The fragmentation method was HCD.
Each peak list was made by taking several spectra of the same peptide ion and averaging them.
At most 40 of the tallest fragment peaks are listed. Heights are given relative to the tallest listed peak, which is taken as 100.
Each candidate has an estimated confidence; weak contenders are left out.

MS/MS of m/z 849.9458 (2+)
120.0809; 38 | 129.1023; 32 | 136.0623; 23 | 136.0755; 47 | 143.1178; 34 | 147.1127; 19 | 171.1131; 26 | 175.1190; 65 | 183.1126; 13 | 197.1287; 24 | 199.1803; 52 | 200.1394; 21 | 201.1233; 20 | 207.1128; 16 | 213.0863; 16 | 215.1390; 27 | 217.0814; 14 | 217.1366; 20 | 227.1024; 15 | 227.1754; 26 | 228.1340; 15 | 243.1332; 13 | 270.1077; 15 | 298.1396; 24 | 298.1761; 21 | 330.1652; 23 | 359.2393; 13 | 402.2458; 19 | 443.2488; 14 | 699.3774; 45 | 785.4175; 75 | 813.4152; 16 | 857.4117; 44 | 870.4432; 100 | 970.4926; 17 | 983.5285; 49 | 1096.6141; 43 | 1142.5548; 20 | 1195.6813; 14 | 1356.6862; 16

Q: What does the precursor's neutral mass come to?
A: Neutral mass: 1697.877 Da; formula: (m/z − 1.00728) × 2.

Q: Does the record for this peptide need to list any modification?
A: Yes - carboxymethylation on C5.

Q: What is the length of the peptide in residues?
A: Number of residues: 16.

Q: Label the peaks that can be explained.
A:
mz,ion
870.4432,y8
175.1190,y1
983.5285,y9
699.3774,y6
1096.6141,y10
143.1178,a2
171.1131,b2
298.1396,int PAE
402.2458,y3
813.4152,y7
1356.6862,y12
1195.6813,y11

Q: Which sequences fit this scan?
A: GIATC(cm)VLLGNPAEINR
Certainty: 99%
Runners-up: none

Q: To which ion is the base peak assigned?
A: mz=870.4432; ion=y8; description=the last 8 residues (GNPAEINR), charge 1+

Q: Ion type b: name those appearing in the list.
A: b2.

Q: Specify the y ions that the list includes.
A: y1, y3, y6, y7, y8, y9, y10, y11 and y12.